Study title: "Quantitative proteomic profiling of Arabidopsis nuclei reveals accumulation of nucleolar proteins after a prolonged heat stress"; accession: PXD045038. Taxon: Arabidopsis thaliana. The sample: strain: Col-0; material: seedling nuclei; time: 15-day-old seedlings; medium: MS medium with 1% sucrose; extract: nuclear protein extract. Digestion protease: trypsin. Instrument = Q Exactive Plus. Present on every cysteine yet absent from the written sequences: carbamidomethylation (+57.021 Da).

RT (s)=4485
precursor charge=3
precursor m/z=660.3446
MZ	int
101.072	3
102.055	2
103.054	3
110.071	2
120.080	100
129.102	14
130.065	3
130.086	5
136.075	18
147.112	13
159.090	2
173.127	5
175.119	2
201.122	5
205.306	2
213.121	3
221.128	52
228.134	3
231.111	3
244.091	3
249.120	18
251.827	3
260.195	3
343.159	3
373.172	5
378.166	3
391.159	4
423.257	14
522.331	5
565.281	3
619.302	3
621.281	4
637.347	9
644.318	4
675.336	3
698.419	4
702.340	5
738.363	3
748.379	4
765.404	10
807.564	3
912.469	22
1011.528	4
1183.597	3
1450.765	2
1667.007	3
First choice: TFTGVDVFTVFQDVYLK
Confidence: 0.99
Modified residues: none
Calculated mass: 1978.0088 Da
Error: +1.6 ppm
Intensity explained: 83%
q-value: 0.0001
Precursor neutral mass: 1978.012 Da
Residues the ladder does not order: T1-F2, T3-D6, V7-T9
Peak assignments: 147.112 = y_1; 260.195 = y_2; 423.257 = y_3; 522.331 = y_4; 637.347 = y_5; 765.404 = y_6; 912.469 = y_7; 1011.528 = y_8; 249.120 = b_2; 621.281 = b_6; 129.102 = y_1-H2O; 130.086 = y_1-NH3; 748.379 = y_6-NH3; 231.111 = b_2-H2O; 702.340 = b_7-H2O; 221.128 = a_2; 173.127 = int. TV-CO; 201.122 = int. TV; 244.091 = int. QD; 343.159 = int. QDV; 391.159 = int. FQD; 120.080 = Imm-F; 136.075 = Imm-Y